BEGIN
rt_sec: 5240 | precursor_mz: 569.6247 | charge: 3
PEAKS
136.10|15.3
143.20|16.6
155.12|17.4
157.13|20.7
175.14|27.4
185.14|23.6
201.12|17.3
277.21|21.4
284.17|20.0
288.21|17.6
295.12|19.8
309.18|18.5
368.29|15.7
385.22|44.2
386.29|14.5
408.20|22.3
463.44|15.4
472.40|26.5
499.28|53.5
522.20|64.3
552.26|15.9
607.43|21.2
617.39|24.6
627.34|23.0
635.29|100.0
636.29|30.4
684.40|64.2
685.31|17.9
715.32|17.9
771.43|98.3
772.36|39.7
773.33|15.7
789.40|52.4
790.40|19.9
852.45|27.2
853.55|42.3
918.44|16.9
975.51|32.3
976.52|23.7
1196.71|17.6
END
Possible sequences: {"(+42.01)-DHINLPGFSGQNPLR": "probable, 85%", "something else": "outside chance, 15%"}
Modifications: acetylation on the N-terminus; Mass error: -0.8 ppm; Matched intensity: 71%; Bond coverage: 13 of 14; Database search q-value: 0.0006; Source protein: Purine nucleoside phosphorylase (PNP, P00491); Species: Homo sapiens; Precursor neutral mass: 1705.852 Da; Stretches of unproven order: D1-H2
Explained peaks:
mz,ion
157.13,y1-H2O
175.14,y1
288.21,y2
295.12,b2
368.29,y3-NH3
385.22,y3
408.20,b3
499.28,y4
522.20,b4
617.39,b5-H2O
627.34,y5
635.29,b5
636.29,b5 13C
684.40,y6
685.31,y6 13C
715.32,b6-NH3
771.43,y7
772.36,y7 13C
789.40,b7
790.40,b7 13C
918.44,y8
975.51,y9
976.52,y9 13C

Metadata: Species listed for the study: Homo sapiens and Mus musculus. The study asks whether disrupting selenocysteine metabolism upstream of GPX4 drives oxidative cell death, measuring protein S-cysteinylation. PSTK-knockout human HT-1080 cells and Txnrd1-knockout mouse Pfa1 cells were treated with or without buthionine sulfoximine to deplete glutathione, in the presence of liproxstatin-1, and cysteinylated, NEM-capped and unmodified cysteines were quantified in the same run. The sample: extract: in-gel tryptic digest. Digested with trypsin. Fragmentation was carried out by HCD, with Orbitrap Fusion Lumos as the instrument. Fragment masses are of low resolution, good to about 0.5 m/z.